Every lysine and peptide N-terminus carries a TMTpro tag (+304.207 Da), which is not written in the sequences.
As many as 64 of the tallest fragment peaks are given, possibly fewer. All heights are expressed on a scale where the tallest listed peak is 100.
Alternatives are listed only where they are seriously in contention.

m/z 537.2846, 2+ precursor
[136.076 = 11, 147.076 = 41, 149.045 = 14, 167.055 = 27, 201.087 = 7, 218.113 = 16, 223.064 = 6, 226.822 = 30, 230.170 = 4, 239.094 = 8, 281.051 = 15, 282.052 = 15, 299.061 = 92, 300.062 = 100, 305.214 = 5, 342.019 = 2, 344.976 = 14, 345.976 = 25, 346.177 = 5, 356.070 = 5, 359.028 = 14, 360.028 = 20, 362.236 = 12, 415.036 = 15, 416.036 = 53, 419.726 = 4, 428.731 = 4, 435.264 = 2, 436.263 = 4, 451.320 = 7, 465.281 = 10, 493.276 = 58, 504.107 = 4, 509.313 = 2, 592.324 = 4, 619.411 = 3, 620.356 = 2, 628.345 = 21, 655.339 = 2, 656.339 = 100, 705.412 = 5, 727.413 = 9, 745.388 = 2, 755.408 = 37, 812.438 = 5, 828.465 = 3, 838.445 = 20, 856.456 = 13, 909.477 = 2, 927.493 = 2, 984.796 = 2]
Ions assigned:
- y1, 147.08
- y2, 218.11
- b1, 362.24
- b2, 493.28
- b3, 656.34
- b4, 755.41
- b5, 856.46
- b6, 927.49
- y2-NH3, 201.09
- b5-H2O, 838.45
- b6-H2O, 909.48
- a2, 465.28
- a3, 628.35
- a4, 727.41
- a5, 828.47
- Y immonium, 136.08
- intact tag, 305.21
Best hit: GMYVTAQ 0.99
PTMs: only the fixed ones
Elemental formula: C41[13C]7H77N9[15N]2O14S
Monoisotopic mass: 1072.5548 Da
Mass error: -0.1 ppm
Explained intensity: 41%
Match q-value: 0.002
Peptide ends: one end was not made by the enzyme

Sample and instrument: The proteins had been digested by trypsin. Spectra from Orbitrap Fusion Lumos.